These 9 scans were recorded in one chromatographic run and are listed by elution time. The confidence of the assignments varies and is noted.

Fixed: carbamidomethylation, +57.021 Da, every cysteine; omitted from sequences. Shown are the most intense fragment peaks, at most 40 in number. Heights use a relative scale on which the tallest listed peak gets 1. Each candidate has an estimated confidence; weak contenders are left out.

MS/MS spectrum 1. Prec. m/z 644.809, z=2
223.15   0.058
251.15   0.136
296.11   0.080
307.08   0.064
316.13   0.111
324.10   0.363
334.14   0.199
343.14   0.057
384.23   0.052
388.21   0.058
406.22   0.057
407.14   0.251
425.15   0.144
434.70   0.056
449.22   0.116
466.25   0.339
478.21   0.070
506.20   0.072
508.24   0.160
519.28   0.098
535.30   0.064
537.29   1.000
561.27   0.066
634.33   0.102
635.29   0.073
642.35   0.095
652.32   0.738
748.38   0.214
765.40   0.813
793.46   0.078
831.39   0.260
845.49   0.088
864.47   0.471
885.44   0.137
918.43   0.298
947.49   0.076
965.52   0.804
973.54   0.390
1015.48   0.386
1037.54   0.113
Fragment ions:
765.40	y6
1015.48	y8
508.24	y8++
748.38	y6-NH3
343.14	b3-H2O
506.20	b4-H2O
Proposed sequence: SWSYRSSCKK
Chance of being right: 60%
Neutral mass: 1287.603 Da

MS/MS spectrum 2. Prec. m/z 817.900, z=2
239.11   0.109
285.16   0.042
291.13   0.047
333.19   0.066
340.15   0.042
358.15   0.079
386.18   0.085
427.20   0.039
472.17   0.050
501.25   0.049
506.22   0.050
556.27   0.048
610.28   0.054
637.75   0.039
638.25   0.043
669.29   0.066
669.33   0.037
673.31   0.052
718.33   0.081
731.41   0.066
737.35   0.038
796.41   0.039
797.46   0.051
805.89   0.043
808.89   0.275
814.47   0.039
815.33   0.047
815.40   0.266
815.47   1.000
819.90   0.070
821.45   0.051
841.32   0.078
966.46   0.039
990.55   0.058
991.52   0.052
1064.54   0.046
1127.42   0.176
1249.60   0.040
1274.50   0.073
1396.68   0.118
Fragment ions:
333.19	y3
731.41	y7
1064.54	y10
1249.60	y12
1396.68	y13
239.11	b2
386.18	b3
718.33	b6
808.89	p-H2O++
Proposed sequence: HTFGQFGEAEVVSAR
Chance of being right: 90%
Molecular formula: C72H107N21O23
Calculated monoisotopic mass: 1633.7849 Da
Cleavages seen: 6 of 14
Neutral mass: 1633.785 Da
Probable second peptide in the scan: EVEFGNDGDYSEDR, charge 2, m/z 816.33; its peaks: y4 506.22, y5 669.29, y10 1127.42, y11 1274.50

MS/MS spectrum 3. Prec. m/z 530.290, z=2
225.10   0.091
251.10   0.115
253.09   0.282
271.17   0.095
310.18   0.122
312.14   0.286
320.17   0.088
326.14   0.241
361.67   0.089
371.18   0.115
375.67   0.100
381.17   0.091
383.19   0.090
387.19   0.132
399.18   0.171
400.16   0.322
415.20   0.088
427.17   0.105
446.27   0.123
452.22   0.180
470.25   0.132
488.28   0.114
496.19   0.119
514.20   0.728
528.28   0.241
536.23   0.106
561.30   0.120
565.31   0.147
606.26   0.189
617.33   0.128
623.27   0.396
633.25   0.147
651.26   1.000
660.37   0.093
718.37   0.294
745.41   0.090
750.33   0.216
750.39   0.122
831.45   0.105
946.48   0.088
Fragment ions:
488.28	y4
617.33	y5
718.37	y6
831.45	y7
946.48	y8
Proposed sequence: IDITEELAR
Chance of being right: 90%
Molecular formula: C45H78N12O17
Calculated monoisotopic mass: 1058.5608 Da
Cleavages seen: 5 of 8
Neutral mass: 1058.565 Da

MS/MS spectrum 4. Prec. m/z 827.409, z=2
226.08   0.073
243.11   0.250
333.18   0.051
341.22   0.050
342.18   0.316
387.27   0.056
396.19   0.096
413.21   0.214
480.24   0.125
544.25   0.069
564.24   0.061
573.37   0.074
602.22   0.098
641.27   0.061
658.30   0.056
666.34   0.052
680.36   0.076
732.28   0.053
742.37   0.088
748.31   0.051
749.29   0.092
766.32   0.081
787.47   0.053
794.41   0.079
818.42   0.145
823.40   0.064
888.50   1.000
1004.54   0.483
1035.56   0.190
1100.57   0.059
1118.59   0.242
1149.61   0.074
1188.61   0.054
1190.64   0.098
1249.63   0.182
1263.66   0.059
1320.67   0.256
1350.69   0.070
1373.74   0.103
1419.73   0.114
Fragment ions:
387.27	y3
573.37	y5
888.50	y8
1035.56	y9
1149.61	y10
1263.66	y11
1350.69	y12
766.32	b7
602.22	b6-NH3
748.31	b7-H2O
749.29	b7-NH3
Proposed sequence: AMTSNNFPSMSVVLR
Chance of being right: 99%
Molecular formula: C70H116N20O22S2
Calculated monoisotopic mass: 1652.8014 Da
Cleavages seen: 7 of 14
Neutral mass: 1652.803 Da

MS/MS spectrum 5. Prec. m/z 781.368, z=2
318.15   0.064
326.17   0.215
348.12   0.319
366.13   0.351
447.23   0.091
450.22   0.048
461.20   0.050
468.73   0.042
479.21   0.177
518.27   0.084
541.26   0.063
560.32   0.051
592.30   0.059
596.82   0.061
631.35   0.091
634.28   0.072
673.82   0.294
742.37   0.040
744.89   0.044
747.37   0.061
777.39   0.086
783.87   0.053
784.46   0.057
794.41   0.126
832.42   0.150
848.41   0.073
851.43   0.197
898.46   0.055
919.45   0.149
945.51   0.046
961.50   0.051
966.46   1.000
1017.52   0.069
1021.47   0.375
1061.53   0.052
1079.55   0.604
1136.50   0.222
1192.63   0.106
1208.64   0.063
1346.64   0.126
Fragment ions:
447.23	y3
1021.47	y8
1136.50	y9
1346.64	y11
673.82	y11++
541.26	b5
Proposed sequence: TNPLDPFQDSWNK
Chance of being right: 90%
Molecular formula: C70H100N18O23
Calculated monoisotopic mass: 1560.7209 Da
Cleavages seen: 4 of 12
Neutral mass: 1560.721 Da

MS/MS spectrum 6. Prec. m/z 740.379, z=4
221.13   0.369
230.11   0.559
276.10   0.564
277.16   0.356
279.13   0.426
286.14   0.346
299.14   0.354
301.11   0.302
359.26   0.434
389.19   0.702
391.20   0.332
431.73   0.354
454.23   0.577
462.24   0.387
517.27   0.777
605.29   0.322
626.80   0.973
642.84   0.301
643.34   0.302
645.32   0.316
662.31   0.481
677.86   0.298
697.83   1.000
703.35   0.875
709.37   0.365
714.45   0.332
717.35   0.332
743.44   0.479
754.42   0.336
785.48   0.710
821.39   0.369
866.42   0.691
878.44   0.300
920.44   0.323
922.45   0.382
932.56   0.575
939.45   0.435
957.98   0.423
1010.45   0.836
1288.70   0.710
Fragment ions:
359.26	y3
714.45	y6
785.48	y7
932.56	y8
1288.70	y11
1010.45	b10
626.80	b12++
662.31	b13++
697.83	b14++
391.20	int. YIN
Proposed sequence: DDINSAHSLGLEAAYINQNFAQQVLVK
Chance of being right: 90%
Molecular formula: C130H204N36O43
Calculated monoisotopic mass: 2957.4883 Da
Cleavages seen: 9 of 26
Neutral mass: 2957.487 Da

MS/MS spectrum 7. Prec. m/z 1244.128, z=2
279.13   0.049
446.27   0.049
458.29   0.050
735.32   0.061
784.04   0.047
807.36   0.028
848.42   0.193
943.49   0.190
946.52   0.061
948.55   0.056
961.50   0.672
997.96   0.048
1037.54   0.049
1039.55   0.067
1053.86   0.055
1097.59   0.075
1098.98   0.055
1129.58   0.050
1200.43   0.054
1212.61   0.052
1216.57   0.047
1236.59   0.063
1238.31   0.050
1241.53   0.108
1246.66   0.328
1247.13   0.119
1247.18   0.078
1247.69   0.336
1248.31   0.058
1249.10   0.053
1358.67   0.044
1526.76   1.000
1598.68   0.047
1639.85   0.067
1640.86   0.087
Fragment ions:
446.27	y4
1037.54	y10
1358.67	y13
1526.76	y15
1639.85	y16
848.42	b8
961.50	b9
943.49	b9-H2O
1640.86	y16 iso1
Proposed sequence: FTSGNDILLPAFSSSATNFATLGR
Chance of being right: 90%
Molecular formula: C111H171N29O36
Calculated monoisotopic mass: 2486.2442 Da
Cleavages seen: 5 of 23
Neutral mass: 2486.241 Da

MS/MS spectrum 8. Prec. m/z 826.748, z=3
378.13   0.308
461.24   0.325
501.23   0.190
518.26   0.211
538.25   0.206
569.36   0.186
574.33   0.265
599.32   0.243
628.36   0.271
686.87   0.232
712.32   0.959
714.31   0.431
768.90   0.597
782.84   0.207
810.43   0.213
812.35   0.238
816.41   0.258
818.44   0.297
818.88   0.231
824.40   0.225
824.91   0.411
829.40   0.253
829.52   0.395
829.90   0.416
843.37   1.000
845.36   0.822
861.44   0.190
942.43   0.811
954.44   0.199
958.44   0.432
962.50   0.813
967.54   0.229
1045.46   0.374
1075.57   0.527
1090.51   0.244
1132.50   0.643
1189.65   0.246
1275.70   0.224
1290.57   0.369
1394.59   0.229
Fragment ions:
538.25	y4
712.32	y6
843.37	y7
942.43	y8
1290.57	y11
962.50	b9
1075.57	b10
1275.70	b12
768.90	b14++
818.44	b15++
686.87	b13-NH3++
Proposed sequence: ASLHPDDLLLLSNFVMSSESFR
Chance of being right: 90%
Molecular formula: C110H172N28O35S
Calculated monoisotopic mass: 2477.2261 Da
Cleavages seen: 8 of 21
Neutral mass: 2477.222 Da

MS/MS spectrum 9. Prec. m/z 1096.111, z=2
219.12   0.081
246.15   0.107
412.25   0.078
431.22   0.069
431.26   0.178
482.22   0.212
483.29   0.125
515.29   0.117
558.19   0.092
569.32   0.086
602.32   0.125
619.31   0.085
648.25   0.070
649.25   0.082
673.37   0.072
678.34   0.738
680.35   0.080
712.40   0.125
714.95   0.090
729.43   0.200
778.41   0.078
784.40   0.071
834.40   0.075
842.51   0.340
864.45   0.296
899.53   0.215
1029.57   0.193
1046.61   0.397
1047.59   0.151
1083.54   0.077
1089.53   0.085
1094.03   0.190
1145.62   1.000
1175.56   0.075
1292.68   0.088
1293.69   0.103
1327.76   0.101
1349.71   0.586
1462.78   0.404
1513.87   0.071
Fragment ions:
482.22	y4
678.34	y6
864.45	y8
1145.62	y11
1292.68	y12
1349.71	y13
1462.78	y14
431.26	b4
729.43	b7
842.51	b8
899.53	b9
1046.61	b10
1327.76	b13
1513.87	b15
712.40	b7-NH3
1029.57	b10-NH3
412.25	int. ANLL
1293.69	y12 iso1
Proposed sequence: FVLAANLLGFPAISVPVGYDK
Chance of being right: 90%
Molecular formula: C106H163N23O27
Calculated monoisotopic mass: 2190.2089 Da
Cleavages seen: 8 of 20
Neutral mass: 2190.207 Da

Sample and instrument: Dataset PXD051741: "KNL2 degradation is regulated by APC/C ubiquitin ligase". The material is from Arabidopsis thaliana. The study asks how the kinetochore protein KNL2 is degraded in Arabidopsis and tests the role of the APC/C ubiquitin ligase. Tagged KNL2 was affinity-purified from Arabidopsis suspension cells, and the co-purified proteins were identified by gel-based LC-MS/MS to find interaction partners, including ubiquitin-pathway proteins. The proteins underwent trypsin digestion. Which instrument? maXis.